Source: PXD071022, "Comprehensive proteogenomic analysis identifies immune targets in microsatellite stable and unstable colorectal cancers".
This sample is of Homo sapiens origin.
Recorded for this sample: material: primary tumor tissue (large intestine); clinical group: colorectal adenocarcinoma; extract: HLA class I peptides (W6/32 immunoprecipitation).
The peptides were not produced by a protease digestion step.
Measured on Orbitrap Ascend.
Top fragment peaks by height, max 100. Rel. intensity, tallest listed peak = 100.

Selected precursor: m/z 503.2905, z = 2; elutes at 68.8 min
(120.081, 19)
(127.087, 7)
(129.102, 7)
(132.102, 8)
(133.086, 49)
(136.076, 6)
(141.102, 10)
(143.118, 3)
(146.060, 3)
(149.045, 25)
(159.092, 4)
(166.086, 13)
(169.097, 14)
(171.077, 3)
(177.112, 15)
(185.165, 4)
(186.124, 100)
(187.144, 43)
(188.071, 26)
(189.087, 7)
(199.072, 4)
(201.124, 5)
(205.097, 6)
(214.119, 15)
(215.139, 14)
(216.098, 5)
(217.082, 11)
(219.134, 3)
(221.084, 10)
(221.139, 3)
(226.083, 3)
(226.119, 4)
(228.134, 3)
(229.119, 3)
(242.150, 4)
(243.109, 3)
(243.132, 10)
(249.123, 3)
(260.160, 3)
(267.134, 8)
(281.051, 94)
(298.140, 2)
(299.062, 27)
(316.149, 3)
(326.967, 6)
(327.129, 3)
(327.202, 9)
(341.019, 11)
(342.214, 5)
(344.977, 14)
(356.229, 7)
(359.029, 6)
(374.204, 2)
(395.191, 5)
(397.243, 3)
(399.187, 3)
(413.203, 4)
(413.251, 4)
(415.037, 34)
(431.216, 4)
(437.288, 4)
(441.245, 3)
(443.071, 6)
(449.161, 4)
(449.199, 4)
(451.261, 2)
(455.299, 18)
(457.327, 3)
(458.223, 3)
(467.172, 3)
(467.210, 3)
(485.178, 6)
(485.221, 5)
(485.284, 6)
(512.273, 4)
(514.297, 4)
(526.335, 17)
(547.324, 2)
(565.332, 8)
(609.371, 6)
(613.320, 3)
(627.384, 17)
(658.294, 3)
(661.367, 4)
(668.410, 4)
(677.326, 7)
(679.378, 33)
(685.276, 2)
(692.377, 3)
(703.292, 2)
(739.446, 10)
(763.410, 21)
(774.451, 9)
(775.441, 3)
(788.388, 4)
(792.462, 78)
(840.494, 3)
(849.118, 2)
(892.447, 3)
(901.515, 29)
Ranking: {"NVINKVATF": 0.99}
Formula: C46H76N12O13
Mass error: +1.0 ppm
Share of listed intensity explained: 33%
Cleavages seen: 6 of 8
From protein: E3 ubiquitin-protein ligase UBR1 (UBR1, Q8IWV7)
Protein positions: 802-810
Stretches of unproven order: N1-V2, K5-V6
Fragment assignments: 120.081 = immonium F, 166.086 = y1, 186.124 = a2, 214.119 = b2, 249.123 = y2-H2O, 267.134 = y2, 327.202 = b3, 342.214 = int. NKV, 356.229 = int. INK, 413.251 = a4, 441.245 = b4, 455.299 = int. VINK, 547.324 = y5-H2O, 565.332 = y5, 661.367 = y6-H2O, 668.410 = b6, 679.378 = y6, 739.446 = b7, 774.451 = y7-H2O, 775.441 = y7-NH3, 792.462 = y7, 840.494 = b8